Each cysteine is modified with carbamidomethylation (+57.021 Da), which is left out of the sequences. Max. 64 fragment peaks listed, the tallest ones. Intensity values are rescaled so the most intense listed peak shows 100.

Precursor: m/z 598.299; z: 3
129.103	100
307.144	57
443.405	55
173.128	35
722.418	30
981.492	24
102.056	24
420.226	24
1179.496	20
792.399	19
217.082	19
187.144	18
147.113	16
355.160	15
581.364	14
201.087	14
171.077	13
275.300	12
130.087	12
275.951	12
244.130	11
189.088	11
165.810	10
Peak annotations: 147.113 [y1+]; 307.144 [y2+]; 420.226 [y3+]; 792.399 [y7+]; 217.082 [b2+]; 129.103 [y1-H2O+]; 130.087 [y1-NH3+]; 189.088 [a2+]; 244.130 [int(TAA)]; 102.056 [E immonium]
First choice: TDGGKAELSAAETAALCK
Match confidence: 0.90
Molecular formula: C73H125N21O29S | Monoisotopic mass: 1791.8673 Da | Matched intensity: 52% | Cleavages seen: 5 of 17 | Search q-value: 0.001 | Observed mass: 1791.875 Da | Residues the ladder does not order: T1-D2, G3-A11, E12-A15

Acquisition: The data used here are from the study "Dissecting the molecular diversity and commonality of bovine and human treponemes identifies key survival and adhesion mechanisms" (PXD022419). The sample: material: cell pellet. Proteolysis was carried out with trypsin. Instrument = Q Exactive.